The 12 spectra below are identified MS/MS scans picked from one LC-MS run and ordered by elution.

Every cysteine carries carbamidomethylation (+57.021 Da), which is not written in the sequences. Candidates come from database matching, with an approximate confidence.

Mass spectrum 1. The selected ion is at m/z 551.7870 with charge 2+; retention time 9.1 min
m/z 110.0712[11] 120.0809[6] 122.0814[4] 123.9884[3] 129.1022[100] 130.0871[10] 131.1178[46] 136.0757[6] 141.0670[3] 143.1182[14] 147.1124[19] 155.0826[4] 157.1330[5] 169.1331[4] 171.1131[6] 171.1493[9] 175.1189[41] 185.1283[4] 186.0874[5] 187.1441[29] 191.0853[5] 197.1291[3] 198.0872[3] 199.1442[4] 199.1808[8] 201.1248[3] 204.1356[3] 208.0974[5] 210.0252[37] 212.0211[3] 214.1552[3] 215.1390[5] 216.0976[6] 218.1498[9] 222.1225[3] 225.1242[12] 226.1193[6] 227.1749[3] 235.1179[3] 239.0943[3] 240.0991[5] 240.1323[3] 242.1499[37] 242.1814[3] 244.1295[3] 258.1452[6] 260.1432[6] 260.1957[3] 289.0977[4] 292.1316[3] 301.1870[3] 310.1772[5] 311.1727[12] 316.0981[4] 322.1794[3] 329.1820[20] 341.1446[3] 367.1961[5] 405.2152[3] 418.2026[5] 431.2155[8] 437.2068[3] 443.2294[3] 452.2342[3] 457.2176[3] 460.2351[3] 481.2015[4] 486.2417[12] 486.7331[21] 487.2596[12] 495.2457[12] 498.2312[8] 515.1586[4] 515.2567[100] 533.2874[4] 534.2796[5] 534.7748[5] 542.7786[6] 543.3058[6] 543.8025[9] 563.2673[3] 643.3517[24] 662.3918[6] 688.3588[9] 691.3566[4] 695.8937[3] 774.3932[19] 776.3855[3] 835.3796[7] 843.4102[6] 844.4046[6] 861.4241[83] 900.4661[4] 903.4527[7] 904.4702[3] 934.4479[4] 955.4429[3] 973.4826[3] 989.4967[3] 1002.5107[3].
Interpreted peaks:
155.0826  PG internal
175.1189  y1
198.0872  QS-H2O internal
214.1552  a2
216.0976  QS internal
225.1242  b2-NH3
226.1193  PGA internal
242.1499  b2
260.1432  MK internal
301.1870  a3
311.1727  b3-H2O
322.1794  y6(2+)
329.1820  b3
341.1446  PGAD internal
418.2026  y4
431.2155  y8(2+)
486.2417  y9-H2O(2+)
486.7331  y9-NH3(2+)
495.2457  y9(2+)
498.2312  y5-NH3
515.2567  y5
542.7786  prec-H2O(2+)
643.3517  y6
774.3932  y7
843.4102  y8-H2O
844.4046  y8-NH3
861.4241  y8
Match: LQSMKPGADR - 99%

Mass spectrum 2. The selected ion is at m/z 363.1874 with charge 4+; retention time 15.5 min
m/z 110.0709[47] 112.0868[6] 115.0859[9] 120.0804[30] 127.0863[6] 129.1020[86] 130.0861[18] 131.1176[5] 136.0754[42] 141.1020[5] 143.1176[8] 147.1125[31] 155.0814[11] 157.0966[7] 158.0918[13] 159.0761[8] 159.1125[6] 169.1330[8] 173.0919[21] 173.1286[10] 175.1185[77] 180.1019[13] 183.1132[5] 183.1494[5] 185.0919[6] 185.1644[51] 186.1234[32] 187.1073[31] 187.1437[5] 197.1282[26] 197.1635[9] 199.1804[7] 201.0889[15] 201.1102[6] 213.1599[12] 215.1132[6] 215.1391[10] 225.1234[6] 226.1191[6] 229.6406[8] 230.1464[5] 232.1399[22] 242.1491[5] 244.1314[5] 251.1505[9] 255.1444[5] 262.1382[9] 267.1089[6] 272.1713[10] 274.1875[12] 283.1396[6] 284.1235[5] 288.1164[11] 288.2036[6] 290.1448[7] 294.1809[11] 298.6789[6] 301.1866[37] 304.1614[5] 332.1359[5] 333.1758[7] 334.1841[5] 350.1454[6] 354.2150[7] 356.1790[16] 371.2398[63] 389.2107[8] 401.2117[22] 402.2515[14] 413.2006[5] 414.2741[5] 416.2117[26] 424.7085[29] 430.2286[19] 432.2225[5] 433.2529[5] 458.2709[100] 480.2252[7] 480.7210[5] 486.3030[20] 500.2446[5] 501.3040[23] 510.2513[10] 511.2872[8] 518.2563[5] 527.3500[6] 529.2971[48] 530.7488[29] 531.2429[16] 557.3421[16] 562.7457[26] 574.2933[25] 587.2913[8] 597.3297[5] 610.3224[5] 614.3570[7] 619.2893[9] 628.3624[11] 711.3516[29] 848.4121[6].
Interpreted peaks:
110.0709  Imm-H
112.0868  Imm-R-NH3
158.0918  y1-NH3
175.1185  y1
185.1644  a2
213.1599  b2
215.1132  y2-NH3
232.1399  y2
356.1790  y7(2+)
424.7085  y8(2+)
480.2252  y9-H2O(2+)
480.7210  y9-NH3(2+)
530.7488  y10-CH4SO(2+)
562.7457  y10(2+)
574.2933  y6
587.2913  y11-CH4SO(2+)
619.2893  y11(2+)
711.3516  y7
848.4121  y8
Match: IVIM[+15.9949]EHHDGGIGR - 99%
Apparently also in the isolation window: KTGEIVSPVR (3+), giving y2 274.1875, y3 371.2398, b4 416.2117, y4 458.2709, b5 529.2971, y5 557.3421, b6 628.3624

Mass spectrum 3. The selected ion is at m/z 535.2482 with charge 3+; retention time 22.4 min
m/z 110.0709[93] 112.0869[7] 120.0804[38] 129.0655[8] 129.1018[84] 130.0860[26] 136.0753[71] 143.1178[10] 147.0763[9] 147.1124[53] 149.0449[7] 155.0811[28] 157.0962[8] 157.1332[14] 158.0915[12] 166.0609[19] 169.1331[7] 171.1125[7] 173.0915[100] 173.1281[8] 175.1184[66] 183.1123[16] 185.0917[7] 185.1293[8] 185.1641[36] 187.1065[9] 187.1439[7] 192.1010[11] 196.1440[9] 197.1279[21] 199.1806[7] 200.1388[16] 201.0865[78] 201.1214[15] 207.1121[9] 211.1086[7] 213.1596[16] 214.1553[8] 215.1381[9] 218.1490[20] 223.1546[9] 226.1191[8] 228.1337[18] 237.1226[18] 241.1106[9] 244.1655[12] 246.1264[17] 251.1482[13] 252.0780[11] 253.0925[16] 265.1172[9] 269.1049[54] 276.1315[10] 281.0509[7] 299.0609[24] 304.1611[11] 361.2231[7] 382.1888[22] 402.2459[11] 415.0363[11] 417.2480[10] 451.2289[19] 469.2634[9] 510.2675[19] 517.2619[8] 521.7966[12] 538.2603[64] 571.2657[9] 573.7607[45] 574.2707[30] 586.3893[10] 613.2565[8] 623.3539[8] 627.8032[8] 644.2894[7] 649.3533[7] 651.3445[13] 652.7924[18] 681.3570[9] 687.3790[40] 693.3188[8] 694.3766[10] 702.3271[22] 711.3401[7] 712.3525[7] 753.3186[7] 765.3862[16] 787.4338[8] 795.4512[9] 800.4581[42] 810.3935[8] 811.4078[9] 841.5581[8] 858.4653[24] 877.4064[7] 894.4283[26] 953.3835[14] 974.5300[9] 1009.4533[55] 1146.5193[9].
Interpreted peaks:
110.0709  Imm-H
112.0869  Imm-R-NH3
120.0804  Imm-F
158.0915  y1-NH3
173.0915  a2
175.1184  y1
201.0865  b2
226.1191  y3(2+)
304.1611  y2
451.2289  y3
538.2603  y4
573.7607  y9(2+)
651.3445  y5
652.7924  y11(2+)
693.3188  y12-H2O(2+)
702.3271  y12(2+)
765.3862  y6
877.4064  y7-NH3
894.4283  y7
1009.4533  y8
1146.5193  y9
Match: AEVGTHDENISFER - 99%

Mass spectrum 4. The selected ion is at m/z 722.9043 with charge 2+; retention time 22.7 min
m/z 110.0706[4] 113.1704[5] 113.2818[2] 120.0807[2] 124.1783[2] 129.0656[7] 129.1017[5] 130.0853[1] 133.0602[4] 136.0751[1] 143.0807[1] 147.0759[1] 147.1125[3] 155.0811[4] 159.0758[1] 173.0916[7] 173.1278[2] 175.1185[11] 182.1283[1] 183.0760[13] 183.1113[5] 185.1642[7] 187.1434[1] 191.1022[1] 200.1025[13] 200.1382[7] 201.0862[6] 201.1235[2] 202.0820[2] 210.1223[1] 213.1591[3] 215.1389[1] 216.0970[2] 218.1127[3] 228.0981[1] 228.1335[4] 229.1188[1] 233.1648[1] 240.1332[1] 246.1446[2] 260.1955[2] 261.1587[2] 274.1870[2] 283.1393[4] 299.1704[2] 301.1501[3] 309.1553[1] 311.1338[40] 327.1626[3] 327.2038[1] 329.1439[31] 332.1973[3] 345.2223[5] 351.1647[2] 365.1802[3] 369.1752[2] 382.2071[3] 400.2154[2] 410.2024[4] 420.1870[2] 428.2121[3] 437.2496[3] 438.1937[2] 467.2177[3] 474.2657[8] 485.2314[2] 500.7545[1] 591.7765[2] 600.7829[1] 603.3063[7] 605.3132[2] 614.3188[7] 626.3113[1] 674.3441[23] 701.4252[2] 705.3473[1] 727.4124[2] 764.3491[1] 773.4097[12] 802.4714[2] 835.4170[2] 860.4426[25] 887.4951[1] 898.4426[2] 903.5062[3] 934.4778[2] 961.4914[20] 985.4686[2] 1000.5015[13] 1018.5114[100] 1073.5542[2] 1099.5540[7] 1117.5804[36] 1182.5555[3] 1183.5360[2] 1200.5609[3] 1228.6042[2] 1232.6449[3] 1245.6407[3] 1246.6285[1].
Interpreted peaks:
129.1017  y1-H2O
130.0853  y1-NH3
147.1125  y1
185.1642  a2
213.1591  b2
260.1955  y2
327.2038  b3
626.3113  b6-NH3
701.4252  y7
802.4714  y8
903.5062  y9
1232.6449  y12
Match: LVNSQTTGEGVVLK - 90%
Apparently also in the isolation window: EAQVGTSVAEEAVR (2+), giving y1 175.1185, b2 201.0862, y2 274.1870, b3 329.1439, y3 345.2223, b4 428.2121, y4 474.2657, b5 485.2314, y5 603.3063, y6 674.3441, y7 773.4097, y8 860.4426, y9 961.4914, y10 1018.5114, y11 1117.5804, y12 1245.6407

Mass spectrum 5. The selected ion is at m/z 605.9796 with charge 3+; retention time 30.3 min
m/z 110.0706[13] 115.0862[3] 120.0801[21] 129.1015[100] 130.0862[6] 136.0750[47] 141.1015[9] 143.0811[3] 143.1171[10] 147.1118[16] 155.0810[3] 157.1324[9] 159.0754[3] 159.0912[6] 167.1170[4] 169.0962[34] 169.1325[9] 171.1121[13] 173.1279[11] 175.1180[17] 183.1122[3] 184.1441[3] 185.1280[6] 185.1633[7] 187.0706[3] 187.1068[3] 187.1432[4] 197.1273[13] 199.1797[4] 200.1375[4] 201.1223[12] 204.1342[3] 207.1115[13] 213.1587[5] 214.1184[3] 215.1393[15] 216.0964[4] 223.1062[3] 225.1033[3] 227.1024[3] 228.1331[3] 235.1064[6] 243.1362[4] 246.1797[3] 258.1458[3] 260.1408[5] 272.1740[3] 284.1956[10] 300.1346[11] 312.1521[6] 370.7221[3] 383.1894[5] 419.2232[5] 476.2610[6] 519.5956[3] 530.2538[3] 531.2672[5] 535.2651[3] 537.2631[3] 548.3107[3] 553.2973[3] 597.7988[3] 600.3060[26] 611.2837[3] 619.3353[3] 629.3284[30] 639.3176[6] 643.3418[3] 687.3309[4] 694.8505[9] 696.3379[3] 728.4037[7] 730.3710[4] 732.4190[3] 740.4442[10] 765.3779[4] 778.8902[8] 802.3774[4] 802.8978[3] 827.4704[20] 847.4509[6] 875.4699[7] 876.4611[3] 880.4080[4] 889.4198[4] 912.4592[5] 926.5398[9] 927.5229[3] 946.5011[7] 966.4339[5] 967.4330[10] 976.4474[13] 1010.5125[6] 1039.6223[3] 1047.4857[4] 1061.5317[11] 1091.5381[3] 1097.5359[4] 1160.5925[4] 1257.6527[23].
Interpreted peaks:
120.0801  Imm-F
175.1180  y1
260.1408  b2
300.1346  MPA internal
312.1521  PVD internal
383.1894  PVDA internal
519.5956  y14(3+)
530.2538  PVDAF internal
531.2672  y9(2+)
600.3060  y5
611.2837  PAMPVD internal
629.3284  y11(2+)
694.8505  y12(2+)
728.4037  y6
730.3710  y13(2+)
778.8902  y14(2+)
875.4699  y7
946.5011  y8
1061.5317  y9
1160.5925  y10
1257.6527  y11
Match: KMPAMPVDAFKPQAER - 99%
Apparently also in the isolation window: LSYDLSINTGK (2+), giving y1 147.1118, b2 201.1223, y2 204.1342, y4 419.2232, y6 619.3353, y7 732.4190, y8 847.4509, y9 1010.5125, y10 1097.5359

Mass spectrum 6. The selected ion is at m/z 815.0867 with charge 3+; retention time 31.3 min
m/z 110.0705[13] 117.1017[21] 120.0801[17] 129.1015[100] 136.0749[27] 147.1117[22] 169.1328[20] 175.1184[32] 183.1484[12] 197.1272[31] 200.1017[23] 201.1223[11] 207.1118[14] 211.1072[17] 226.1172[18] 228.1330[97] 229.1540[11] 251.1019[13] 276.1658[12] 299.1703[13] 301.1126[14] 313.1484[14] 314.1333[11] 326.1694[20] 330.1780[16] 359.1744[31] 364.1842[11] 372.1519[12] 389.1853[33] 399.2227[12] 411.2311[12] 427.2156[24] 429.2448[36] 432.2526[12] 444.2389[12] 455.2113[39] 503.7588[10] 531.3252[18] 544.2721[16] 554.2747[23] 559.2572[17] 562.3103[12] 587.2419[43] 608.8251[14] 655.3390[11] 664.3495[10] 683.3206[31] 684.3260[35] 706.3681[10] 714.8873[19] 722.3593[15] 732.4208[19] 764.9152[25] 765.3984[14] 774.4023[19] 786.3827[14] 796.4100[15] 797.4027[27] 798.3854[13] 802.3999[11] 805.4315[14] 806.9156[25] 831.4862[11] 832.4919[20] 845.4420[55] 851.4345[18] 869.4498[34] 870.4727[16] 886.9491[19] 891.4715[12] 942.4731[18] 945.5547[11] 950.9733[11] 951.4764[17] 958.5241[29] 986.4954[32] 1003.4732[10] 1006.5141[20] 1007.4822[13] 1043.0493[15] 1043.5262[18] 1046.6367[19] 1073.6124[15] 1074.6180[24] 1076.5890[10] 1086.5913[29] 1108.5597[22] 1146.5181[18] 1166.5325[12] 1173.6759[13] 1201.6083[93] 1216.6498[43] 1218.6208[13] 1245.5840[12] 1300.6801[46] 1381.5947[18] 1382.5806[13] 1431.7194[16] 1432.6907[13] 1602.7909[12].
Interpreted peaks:
110.0705  Imm-H
175.1184  y1
207.1118  y3(2+)
211.1072  b2-NH3
228.1330  b2
276.1658  y2
299.1703  y5(2+)
359.1744  b3
503.7588  y10(2+)
608.8251  y12(2+)
664.3495  y13-NH3(2+)
851.4345  y16(2+)
869.4498  y9
886.9491  y17(2+)
942.4731  y18-NH3(2+)
950.9733  y18(2+)
951.4764  y18(2+) isotope
986.4954  y19(2+)
1006.5141  y10
1043.0493  y20(2+)
1108.5597  y21(2+)
1216.6498  y12
1602.7909  y15
Match: VQMLAQAVEEQPLHGGTGIAHTR - 99%

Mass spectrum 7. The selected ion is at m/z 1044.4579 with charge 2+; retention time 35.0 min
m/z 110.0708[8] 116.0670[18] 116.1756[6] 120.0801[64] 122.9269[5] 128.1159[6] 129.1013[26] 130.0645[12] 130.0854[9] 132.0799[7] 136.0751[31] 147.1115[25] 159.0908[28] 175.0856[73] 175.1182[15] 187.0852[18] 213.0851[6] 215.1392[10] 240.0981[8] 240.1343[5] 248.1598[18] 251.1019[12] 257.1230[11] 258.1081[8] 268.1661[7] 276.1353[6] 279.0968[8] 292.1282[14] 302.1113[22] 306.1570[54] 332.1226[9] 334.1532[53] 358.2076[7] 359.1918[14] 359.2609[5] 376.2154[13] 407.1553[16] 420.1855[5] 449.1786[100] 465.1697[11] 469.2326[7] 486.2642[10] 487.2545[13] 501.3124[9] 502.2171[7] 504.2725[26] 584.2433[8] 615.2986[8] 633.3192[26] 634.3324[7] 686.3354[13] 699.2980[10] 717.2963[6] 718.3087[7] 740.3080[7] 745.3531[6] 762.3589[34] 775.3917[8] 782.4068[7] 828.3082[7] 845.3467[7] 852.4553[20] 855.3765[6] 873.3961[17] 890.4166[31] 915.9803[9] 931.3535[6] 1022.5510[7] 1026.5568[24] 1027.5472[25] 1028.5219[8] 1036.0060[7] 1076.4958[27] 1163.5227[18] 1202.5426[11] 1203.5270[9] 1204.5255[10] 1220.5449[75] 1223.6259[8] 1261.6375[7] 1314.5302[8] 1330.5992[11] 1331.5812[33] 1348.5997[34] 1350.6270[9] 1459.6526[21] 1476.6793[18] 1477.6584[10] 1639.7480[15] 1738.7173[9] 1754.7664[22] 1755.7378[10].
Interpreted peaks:
120.0801  Imm-F
129.1013  y1-H2O
130.0854  y1-NH3
136.0751  Imm-Y
147.1115  y1
159.0908  Imm-W
240.0981  QE-H2O internal
248.1598  y2
251.1019  DY-CO internal
257.1230  QQ internal
258.1081  QE internal
279.0968  DY internal
292.1282  YQ internal
302.1113  WD internal
306.1570  a2
334.1532  b2
358.2076  y3-H2O
359.1918  y3-NH3
376.2154  y3
407.1553  DYQ internal
420.1855  YQQ internal
449.1786  b3
486.2642  y4-H2O
487.2545  y4-NH3
504.2725  y4
615.2986  y5-H2O
633.3192  y5
740.3080  b5
762.3589  y6
873.3961  y7-NH3
890.4166  y7
1076.4958  y8
1163.5227  y9
1202.5426  y10-H2O
1203.5270  y10-NH3
1204.5255  y10-NH3 isotope
1220.5449  y10
1330.5992  y11-H2O
1331.5812  y11-NH3
1348.5997  y11
1459.6526  y12-NH3
1476.6793  y12
1639.7480  y13
1754.7664  y14
Match: FWDYQQGSWQEEQQTK - 99%

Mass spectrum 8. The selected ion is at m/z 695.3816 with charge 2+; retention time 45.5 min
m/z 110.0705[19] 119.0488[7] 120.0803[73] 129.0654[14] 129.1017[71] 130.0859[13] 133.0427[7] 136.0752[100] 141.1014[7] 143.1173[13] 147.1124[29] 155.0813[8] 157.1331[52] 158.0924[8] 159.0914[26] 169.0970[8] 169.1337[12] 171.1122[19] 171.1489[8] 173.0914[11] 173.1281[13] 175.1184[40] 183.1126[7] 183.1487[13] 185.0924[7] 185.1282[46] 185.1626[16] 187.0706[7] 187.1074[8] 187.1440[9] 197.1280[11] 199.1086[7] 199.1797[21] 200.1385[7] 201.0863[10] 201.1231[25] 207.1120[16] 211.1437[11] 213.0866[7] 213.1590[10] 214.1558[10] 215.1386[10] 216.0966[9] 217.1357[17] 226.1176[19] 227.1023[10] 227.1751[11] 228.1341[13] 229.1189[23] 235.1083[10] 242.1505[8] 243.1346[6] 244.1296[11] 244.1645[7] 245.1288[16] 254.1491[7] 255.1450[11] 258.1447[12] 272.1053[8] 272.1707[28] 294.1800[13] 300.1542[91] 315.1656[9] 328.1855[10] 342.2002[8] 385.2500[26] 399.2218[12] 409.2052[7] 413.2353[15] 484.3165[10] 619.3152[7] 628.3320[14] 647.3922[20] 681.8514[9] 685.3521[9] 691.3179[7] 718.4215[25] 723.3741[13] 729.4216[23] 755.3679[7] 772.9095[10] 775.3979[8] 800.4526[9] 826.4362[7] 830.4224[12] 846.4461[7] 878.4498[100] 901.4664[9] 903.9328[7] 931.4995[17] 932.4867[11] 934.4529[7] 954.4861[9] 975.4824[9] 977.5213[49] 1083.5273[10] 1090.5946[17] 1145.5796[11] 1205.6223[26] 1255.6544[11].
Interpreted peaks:
133.0427  Imm-C(cam)
136.0752  Imm-Y
157.1331  a2
158.0924  y1-NH3
175.1184  y1
185.1282  b2
255.1450  y2-NH3
272.1707  y2
300.1542  b3
328.1855  DLV internal
342.2002  LDL internal
385.2500  y3
413.2353  b4
484.3165  y4
647.3922  y5
718.4215  y6
878.4498  y7
977.5213  y8
1090.5946  y9
1205.6223  y10
Match: ALDLVCAYVLPR - 99%

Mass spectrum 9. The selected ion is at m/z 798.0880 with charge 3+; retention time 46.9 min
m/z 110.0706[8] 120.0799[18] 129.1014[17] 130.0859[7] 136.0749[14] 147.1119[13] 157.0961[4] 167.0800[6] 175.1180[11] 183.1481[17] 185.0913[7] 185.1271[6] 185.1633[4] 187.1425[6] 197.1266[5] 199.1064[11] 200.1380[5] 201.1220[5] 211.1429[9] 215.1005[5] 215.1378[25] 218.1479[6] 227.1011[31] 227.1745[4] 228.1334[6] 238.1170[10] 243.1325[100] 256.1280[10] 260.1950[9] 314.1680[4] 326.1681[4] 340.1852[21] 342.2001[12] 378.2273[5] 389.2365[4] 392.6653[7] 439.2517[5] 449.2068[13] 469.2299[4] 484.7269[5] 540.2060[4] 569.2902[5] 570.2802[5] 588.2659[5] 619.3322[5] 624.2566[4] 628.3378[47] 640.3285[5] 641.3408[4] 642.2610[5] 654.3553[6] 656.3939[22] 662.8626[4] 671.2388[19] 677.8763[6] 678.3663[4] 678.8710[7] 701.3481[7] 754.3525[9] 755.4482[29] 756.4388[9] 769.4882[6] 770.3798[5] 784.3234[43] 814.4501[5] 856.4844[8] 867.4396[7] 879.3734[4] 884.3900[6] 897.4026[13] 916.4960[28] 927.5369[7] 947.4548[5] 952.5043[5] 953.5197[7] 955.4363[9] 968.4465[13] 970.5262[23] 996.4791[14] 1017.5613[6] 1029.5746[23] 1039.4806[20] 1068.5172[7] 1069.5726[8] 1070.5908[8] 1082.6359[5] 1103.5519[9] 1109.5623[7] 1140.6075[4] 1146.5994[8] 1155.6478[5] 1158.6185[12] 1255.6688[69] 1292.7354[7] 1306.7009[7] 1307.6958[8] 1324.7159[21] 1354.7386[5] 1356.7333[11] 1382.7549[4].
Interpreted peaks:
175.1180  y1
378.2273  y6(2+)
624.2566  b7-H2O
654.3553  y12-NH3(2+)
662.8626  y12(2+)
856.4844  y7
884.3900  b9
955.4363  b10
970.5262  y8
1068.5172  b11
1306.7009  y12-H2O
1307.6958  y12-NH3
1324.7159  y12
Match: EADPSAALEALPSAVNTPELQIR - 90%
Apparently also in the isolation window: IEVPEIGEEVIEIK (2+), giving y1 147.1119, b2 243.1325, y2 260.1950, b3 342.2001, y3 389.2365, b4 439.2517, b8 867.4396, y8 916.4960, b9 996.4791, y9 1029.5746, y10 1158.6185, y11 1255.6688, y12 1354.7386

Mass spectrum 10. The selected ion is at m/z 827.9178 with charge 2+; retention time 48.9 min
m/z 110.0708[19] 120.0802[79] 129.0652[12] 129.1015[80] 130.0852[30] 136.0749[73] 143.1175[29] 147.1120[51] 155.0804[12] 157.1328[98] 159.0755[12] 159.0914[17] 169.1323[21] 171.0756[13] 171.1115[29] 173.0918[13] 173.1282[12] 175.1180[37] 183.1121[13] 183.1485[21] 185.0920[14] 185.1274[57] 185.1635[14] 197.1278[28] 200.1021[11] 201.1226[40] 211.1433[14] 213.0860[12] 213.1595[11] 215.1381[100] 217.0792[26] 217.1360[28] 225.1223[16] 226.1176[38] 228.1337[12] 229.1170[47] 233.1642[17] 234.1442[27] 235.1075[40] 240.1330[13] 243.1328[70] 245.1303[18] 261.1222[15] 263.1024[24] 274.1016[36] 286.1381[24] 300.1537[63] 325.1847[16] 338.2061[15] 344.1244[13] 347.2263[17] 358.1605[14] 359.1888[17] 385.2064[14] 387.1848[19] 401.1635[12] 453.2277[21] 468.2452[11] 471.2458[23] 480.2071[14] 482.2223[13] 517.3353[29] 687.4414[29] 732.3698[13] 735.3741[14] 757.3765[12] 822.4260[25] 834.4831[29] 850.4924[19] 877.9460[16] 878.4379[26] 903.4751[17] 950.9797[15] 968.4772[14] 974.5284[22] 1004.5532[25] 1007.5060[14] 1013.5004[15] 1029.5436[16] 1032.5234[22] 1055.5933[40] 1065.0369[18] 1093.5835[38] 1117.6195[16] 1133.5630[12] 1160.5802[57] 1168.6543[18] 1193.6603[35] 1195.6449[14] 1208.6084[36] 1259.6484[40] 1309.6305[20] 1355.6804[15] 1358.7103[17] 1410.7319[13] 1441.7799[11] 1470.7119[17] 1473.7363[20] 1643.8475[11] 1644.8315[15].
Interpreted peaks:
120.0802  Imm-F
129.1015  y1-H2O
130.0852  y1-NH3
136.0749  Imm-Y
147.1120  y1
157.1328  a2
185.1274  b2
228.1337  GLG internal
234.1442  y2
300.1537  b3
347.2263  y3
517.3353  y5
687.4414  y7
850.4924  y8
1093.5835  y11
1208.6084  y12
1355.6804  y13
1470.7119  y14
Match: ALDFDGGEYGLGILSK - 99%
Apparently also in the isolation window: ELLDLEQGLDVVGEAGTREEAIK (3+), giving b2 243.1328, b4 471.2458, y11 1160.5802, y12 1259.6484, y16 1643.8475

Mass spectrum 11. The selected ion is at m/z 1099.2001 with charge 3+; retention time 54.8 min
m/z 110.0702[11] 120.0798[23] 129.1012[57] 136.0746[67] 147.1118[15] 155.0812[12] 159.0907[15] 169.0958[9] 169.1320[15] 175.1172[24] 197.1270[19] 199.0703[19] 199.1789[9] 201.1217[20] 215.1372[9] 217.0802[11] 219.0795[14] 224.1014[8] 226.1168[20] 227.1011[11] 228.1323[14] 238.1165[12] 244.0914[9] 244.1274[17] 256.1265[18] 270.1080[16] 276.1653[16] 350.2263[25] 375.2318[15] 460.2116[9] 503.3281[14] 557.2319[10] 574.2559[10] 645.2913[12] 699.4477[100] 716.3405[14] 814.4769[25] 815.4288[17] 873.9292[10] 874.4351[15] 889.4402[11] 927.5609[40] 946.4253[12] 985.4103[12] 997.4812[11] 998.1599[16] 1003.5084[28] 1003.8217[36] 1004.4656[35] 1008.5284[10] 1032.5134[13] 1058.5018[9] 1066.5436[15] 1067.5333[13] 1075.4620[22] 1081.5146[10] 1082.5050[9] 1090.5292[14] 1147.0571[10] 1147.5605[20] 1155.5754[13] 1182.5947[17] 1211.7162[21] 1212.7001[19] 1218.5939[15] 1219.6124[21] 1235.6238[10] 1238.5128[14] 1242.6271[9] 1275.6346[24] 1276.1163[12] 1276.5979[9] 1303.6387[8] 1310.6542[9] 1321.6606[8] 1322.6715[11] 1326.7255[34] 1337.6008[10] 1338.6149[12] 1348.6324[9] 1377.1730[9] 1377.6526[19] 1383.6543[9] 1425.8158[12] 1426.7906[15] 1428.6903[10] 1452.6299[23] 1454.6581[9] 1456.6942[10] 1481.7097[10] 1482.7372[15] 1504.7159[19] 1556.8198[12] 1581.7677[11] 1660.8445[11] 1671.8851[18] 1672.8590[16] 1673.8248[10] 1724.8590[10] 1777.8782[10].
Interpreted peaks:
120.0798  Imm-F
136.0746  Imm-Y
175.1172  y1
199.0703  b2-H2O
217.0802  b2
226.1168  APG internal
238.1165  SAP-H2O internal
244.1274  AAT internal
256.1265  SAP internal
270.1080  b3-H2O
276.1653  y2
350.2263  y6(2+)
375.2318  y3
503.3281  y4
574.2559  PGTGFN internal
699.4477  y6
814.4769  y7
927.5609  y8
1147.0571  y20(2+)
1147.5605  y20(2+) isotope
1182.5947  y21(2+)
1211.7162  y11
1326.7255  y12
1377.1730  y25(2+)
1425.8158  y13
1504.7159  y28(2+)
1556.8198  y14
1671.8851  y15
Match: ESAPGTGFNAATEEYVDMVDNGILDPVKVTR - 99%

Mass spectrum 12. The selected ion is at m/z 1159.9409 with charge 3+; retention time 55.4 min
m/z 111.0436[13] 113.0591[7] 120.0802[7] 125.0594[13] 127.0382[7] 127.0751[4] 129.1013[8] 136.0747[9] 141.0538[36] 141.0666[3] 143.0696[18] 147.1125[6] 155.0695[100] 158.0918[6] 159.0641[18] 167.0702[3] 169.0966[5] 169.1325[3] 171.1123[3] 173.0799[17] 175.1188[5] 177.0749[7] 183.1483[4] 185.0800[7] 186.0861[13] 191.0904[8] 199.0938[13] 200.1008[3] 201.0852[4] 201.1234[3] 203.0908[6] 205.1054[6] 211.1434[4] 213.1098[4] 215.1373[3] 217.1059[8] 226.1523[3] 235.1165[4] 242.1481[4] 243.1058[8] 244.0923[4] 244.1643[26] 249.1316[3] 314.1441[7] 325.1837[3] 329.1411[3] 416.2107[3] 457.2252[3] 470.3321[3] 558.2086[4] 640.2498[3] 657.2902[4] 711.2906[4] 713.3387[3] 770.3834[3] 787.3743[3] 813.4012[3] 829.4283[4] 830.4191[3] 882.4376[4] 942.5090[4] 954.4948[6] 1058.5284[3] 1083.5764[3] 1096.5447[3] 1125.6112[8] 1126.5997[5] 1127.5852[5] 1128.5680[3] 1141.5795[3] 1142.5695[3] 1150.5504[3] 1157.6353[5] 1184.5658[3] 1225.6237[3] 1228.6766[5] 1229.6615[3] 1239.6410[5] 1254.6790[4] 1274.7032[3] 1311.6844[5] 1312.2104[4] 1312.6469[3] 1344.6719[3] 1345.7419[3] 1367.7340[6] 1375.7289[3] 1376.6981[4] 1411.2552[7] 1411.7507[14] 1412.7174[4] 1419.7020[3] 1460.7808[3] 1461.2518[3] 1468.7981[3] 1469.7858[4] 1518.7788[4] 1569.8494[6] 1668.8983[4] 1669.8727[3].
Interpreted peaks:
129.1013  y1-H2O
147.1125  y1
158.0918  a2
186.0861  b2
200.1008  y4-NH3(2+)
226.1523  y2-H2O
243.1058  b3
244.1643  y2
314.1441  b4
416.2107  y4
558.2086  b6
640.2498  b7-NH3
657.2902  b7
711.2906  b8-NH3
1083.5764  y21(2+)
1125.6112  y11
1225.6237  b24(2+)
1239.6410  y12
1311.6844  y25(2+)
1367.7340  y13
1375.7289  y26(2+)
1411.2552  y27(2+)
1411.7507  y27(2+) isotope
1460.7808  y28(2+)
1468.7981  y14
1668.8983  y16
Match: NAGAEDVAQDLEVIEALASLTKNPEVATLVGDPK - 90%

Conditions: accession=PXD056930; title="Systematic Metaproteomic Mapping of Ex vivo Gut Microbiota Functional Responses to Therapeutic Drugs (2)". Protease for the digest: trypsin. Instrument used: Orbitrap Exploris 480. Fragmentation used: HCD.